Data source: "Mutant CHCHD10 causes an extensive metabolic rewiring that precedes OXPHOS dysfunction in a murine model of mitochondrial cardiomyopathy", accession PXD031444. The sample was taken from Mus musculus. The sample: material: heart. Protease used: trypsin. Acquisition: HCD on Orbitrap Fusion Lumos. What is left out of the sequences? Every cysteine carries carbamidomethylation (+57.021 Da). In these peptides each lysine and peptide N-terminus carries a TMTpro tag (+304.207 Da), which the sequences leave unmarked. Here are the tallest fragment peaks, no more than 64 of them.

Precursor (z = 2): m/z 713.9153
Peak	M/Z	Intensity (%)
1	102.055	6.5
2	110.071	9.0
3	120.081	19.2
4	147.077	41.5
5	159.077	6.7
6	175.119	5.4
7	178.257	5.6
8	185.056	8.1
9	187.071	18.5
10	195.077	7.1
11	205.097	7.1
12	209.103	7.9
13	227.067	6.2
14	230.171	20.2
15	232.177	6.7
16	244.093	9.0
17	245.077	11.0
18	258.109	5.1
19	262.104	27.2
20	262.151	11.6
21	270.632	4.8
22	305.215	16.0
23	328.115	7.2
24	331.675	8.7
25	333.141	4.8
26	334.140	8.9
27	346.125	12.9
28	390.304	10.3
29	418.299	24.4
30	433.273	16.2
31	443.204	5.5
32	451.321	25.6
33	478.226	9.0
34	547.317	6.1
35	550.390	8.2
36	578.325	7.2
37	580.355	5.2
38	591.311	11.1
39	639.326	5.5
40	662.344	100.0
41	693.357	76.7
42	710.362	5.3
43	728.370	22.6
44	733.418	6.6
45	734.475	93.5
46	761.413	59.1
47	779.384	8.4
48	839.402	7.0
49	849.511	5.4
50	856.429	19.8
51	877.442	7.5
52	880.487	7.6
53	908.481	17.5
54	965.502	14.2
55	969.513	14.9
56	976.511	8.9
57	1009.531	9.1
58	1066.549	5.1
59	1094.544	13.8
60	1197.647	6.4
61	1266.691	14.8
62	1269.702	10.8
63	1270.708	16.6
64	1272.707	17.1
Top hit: LCDPSVK, probability 95%
Mods: only the fixed ones
Elemental formula: C50[13C]14H109N11[15N]4O18S
Calculated mass: 1425.8147 Da
Error: +1.0 ppm
Share of listed intensity explained: 29%
Bond coverage: 5 of 6
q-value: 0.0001
Neutral mass: 1425.816 Da
Order not shown by the fragments: P4-S5
Peak labels:
451.321: y1
550.390: y2
734.475: y4
1009.531: y6
418.299: b1
578.325: b2
693.357: b3
877.442: b5
976.511: b6
390.304: a1
305.215: cleaved tag